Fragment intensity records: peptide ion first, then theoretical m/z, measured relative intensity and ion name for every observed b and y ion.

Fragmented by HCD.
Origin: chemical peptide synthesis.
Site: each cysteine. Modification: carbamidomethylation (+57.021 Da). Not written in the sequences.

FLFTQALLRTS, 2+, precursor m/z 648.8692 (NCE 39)
• 207.098 — 5 "y(2)"
• 261.160 — 86 "b(2)"
• 363.199 — 31 "y(3)"
• 408.228 — 5 "b(3)"
• 476.283 — 26 "y(4)"
• 589.367 — 36 "y(5)"
• 660.404 — 72 "y(6)"
• 788.462 — 63 "y(7)"
• 889.510 — 71 "y(8)"
• 1036.579 — 100 "y(9)"
• 1149.663 — 9 "y(10)"

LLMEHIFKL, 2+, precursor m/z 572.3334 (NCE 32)
• 132.102 — 19 "y(1)"
• 227.175 — 63 "b(2)"
• 260.197 — 35 "y(2)"
• 329.208 — 5 "y(5)++"
• 358.216 — 7 "b(3)"
• 407.265 — 20 "y(3)"
• 459.249 — 25 "y(7)++"
• 506.786 — 6 "b(8)++"
• 515.791 — 24 "y(8)++"
• 520.349 — 12 "y(4)"
• 624.317 — 56 "b(5)"
• 657.408 — 33 "y(5)"
• 737.401 — 29 "b(6)"
• 786.451 — 35 "y(6)"
• 884.470 — 14 "b(7)"
• 917.491 — 100 "y(7)"
• 1012.565 — 5 "b(8)"
• 1030.575 — 35 "y(8)"

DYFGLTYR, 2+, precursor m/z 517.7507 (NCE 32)
• 175.119 — 8 "y(1)"
• 279.098 — 26 "b(2)"
• 338.182 — 5 "y(2)"
• 378.706 — 3 "y(6)++"
• 426.166 — 2 "b(3)"
• 439.230 — 20 "y(3)"
• 483.187 — 3 "b(4)"
• 552.314 — 15 "y(4)"
• 609.336 — 100 "y(5)"
• 756.404 — 95 "y(6)"

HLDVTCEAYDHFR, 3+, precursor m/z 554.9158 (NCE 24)
• 175.119 — 8 "y(1)"
• 230.127 — 14 "y(3)++"
• 251.150 — 47 "b(2)"
• 283.650 — 6 "b(5)++"
• 287.640 — 7 "y(4)++"
• 322.187 — 14 "y(2)"
• 363.666 — 3 "b(6)++"
• 366.177 — 8 "b(3)"
• 369.172 — 29 "y(5)++"
• 404.690 — 32 "y(6)++"
• 428.187 — 17 "b(7)++"
• 459.246 — 25 "y(3)"
• 463.705 — 12 "b(8)++"
• 465.246 — 17 "b(4)"
• 469.212 — 8 "y(7)++"
• 545.237 — 1 "b(9)++"
• 566.293 — 29 "b(5)"
• 574.273 — 47 "y(4)"
• 599.751 — 22 "y(9)++"
• 649.285 — 14 "y(10)++"
• 671.280 — 12 "b(11)++"
• 706.799 — 100 "y(11)++"
• 726.324 — 22 "b(6)"
• 737.337 — 68 "y(5)"
• 744.814 — 4 "b(12)++"
• 763.341 — 53 "y(12)++"
• 808.374 — 40 "y(6)"
• 855.367 — 35 "b(7)"
• 926.404 — 25 "b(8)"
• 937.416 — 16 "y(7)"
• 1089.467 — 1 "b(9)"
• 1097.447 — 6 "y(8)"
• 1198.495 — 4 "y(9)"
• 1204.494 — 5 "b(10)"

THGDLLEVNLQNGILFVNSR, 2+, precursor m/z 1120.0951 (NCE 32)
• 175.119 — 14 "y(1)"
• 239.114 — 100 "b(2)"
• 262.151 — 28 "y(2)"
• 296.135 — 8 "b(3)"
• 376.194 — 32 "y(3)"
• 411.162 — 46 "b(4)"
• 475.262 — 18 "y(4)"
• 524.246 — 61 "b(5)"
• 622.331 — 30 "y(5)"
• 637.330 — 49 "b(6)"
• 735.415 — 27 "y(6)"
• 766.373 — 50 "b(7)"
• 865.441 — 36 "b(8)"
• 905.520 — 19 "y(8)"
• 979.484 — 19 "b(9)"
• 1019.563 — 23 "y(9)"
• 1092.568 — 9 "b(10)"
• 1147.622 — 26 "y(10)"
• 1220.627 — 5 "b(11)"
• 1260.706 — 15 "y(11)"
• 1374.749 — 43 "y(12)"
• 1473.817 — 23 "y(13)"
• 1602.860 — 16 "y(14)"

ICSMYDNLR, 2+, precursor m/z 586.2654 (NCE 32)
• 175.119 — 6 "y(1)"
• 274.122 — 18 "b(2)"
• 288.203 — 2 "y(2)"
• 361.154 — 5 "b(3)"
• 402.246 — 15 "y(3)"
• 517.273 — 10 "y(4)"
• 529.723 — 7 "y(8)++"
• 680.336 — 27 "y(5)"
• 811.377 — 23 "y(6)"
• 898.409 — 100 "y(7)"
• 1058.439 — 28 "y(8)"

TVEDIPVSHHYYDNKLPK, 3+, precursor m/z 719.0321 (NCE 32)
• 147.113 — 18 "y(1)"
• 201.123 — 69 "b(2)"
• 244.166 — 100 "y(2)"
• 330.166 — 7 "b(3)"
• 357.250 — 13 "y(3)"
• 445.193 — 22 "b(4)"
• 485.345 — 2 "y(4)"
• 558.277 — 8 "b(5)"
• 589.304 — 4 "y(9)++"
• 599.388 — 9 "y(5)"
• 655.330 — 2 "b(6)"
• 657.833 — 6 "y(10)++"
• 701.349 — 14 "y(11)++"
• 714.414 — 2 "y(6)"
• 721.341 — 4 "b(12)++"
• 750.883 — 2 "y(12)++"
• 799.410 — 67 "y(13)++"
• 855.952 — 17 "y(14)++"
• 877.478 — 4 "y(7)"
• 913.465 — 10 "y(15)++"
• 977.987 — 30 "y(16)++"
• 978.489 — 38 "b(9)"
• 1040.541 — 8 "y(8)"
• 1177.600 — 10 "y(9)"
• 1314.659 — 3 "y(10)"
• 1401.691 — 5 "y(11)"
• 1597.812 — 4 "y(13)"

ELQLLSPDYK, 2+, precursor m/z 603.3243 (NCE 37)
• 147.113 — 15 "y(1)"
• 243.134 — 11 "b(2)"
• 310.176 — 100 "y(2)"
• 371.193 — 21 "b(3)"
• 425.203 — 12 "y(3)"
• 484.277 — 4 "b(4)"
• 522.256 — 87 "y(4)"
• 609.288 — 61 "y(5)"
• 722.372 — 28 "y(6)"
• 835.456 — 20 "y(7)"
• 963.515 — 4 "y(8)"

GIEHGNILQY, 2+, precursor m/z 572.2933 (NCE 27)
• 182.081 — 31 "y(1)"
• 310.140 — 19 "y(2)"
• 361.185 — 6 "b(7)++"
• 417.727 — 6 "b(8)++"
• 423.224 — 3 "y(3)"
• 437.214 — 5 "b(4)"
• 481.756 — 3 "b(9)++"
• 494.236 — 2 "b(5)"
• 608.279 — 20 "b(6)"
• 721.363 — 100 "b(7)"
• 834.447 — 78 "b(8)"
• 962.505 — 31 "b(9)"

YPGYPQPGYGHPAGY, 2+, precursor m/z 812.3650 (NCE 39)
• 182.081 — 9 "y(1)"
• 239.103 — 9 "y(2)"
• 261.123 — 31 "b(2)"
• 310.140 — 8 "y(3)"
• 318.145 — 100 "b(3)"
• 407.193 — 37 "y(4)"
• 459.709 — 1 "y(9)++"
• 481.208 — 9 "b(4)"
• 544.251 — 6 "y(5)"
• 601.273 — 5 "y(6)"
• 609.272 — 7 "b(11)++"
• 706.320 — 2 "b(6)"
• 764.336 — 2 "y(7)"
• 821.358 — 4 "y(8)"
• 918.410 — 25 "y(9)"
• 1080.479 — 1 "b(10)"
• 1143.522 — 5 "y(11)"